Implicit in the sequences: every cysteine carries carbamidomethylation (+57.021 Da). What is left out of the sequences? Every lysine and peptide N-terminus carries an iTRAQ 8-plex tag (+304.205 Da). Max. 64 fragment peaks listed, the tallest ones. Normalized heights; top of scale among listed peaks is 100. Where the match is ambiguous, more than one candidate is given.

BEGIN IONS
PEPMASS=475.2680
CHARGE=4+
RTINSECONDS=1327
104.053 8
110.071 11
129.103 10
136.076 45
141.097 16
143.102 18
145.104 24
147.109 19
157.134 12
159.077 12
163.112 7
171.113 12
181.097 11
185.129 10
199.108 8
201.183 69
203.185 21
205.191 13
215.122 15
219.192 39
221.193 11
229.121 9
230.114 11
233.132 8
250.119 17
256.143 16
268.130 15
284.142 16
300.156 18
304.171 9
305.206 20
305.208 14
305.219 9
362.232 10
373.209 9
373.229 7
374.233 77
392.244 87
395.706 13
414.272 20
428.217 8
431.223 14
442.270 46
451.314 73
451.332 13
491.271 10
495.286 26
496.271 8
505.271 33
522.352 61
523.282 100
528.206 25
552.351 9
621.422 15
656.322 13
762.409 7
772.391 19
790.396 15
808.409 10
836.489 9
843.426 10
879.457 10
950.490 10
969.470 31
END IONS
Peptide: SMPTSAALDVVAK 99%
Mods: only the fixed ones
Molecular formula: C69[13C]14H144N20[15N]2O25S
Mass error: -19.7 ppm
Matched intensity: 35%
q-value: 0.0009
Taxon: Arachis hypogaea
Observed mass: 1897.043 Da
Residues the ladder does not order: P3-S5, L8-V10
Fragment annotation: 104.053 [M immonium], 230.114 [SAA internal], 300.156 [ALD internal], 392.244 [b1], 451.314 [y1], 495.286 [a2], 505.271 [b2-18], 522.352 [y2], 523.282 [b2], 621.422 [y3], 790.396 [b5-18], 808.409 [b5], 879.457 [b6], 950.490 [b7]

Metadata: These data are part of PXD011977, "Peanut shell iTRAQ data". Species: Arachis hypogaea. Sample details: run type: fraction series; material: shell; extract: high-pH reversed-phase peptide fraction; itraq channels: mixed treatment conditions. Protein cleavage by trypsin. Mass spectrometer used: TripleTOF 5600.